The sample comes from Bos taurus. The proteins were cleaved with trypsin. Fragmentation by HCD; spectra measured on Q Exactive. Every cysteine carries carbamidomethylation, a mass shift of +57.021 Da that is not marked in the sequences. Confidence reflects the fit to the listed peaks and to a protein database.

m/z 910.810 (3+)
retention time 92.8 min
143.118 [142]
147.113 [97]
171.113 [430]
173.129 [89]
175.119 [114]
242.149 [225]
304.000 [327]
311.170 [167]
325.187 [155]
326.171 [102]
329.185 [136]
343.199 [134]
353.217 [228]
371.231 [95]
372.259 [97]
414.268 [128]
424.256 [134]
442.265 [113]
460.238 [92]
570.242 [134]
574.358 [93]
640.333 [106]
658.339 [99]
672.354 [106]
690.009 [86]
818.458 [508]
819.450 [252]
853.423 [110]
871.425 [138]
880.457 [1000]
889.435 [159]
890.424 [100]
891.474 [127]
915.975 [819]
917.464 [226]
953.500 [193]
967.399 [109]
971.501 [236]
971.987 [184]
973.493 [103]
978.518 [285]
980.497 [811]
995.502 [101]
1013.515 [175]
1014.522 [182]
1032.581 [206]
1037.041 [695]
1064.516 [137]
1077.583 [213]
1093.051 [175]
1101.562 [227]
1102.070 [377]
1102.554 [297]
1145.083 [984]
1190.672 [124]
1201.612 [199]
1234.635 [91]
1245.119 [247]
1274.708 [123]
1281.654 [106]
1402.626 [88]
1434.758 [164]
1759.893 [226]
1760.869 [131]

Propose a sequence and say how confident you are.
VAASLSEIEAPLDEDIVSSTEIRSAK (prob. 99%)

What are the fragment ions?
a2 143.118
y1 147.113
b2 171.113
b3 242.149
b4-H2O 311.170
int PLD 326.171
b4 329.185
y6-H2O^2 343.199
a5 414.268
b5-H2O 424.256
b5 442.265
int PLDED 570.242
y5 574.358
b7-H2O 640.333
b7 658.339
y16^2 880.457
y8 891.474
y17^2 915.975
b10-H2O 953.500
b10 971.501
y18-NH3^2 971.987
y9 978.518
y18^2 980.497
y19^2 1037.041
y10 1077.583
y20-NH3^2 1093.051
y20^2 1101.562
y20^2 isotope 1102.070
y21^2 1145.083
y11 1190.672
y22^2 1201.612
y23^2 1245.119
y13 1434.758
y16 1759.893

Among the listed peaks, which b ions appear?
b2, b3, b4, b5, b7 and b10.

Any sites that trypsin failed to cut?
1; cleavage was missed after R23.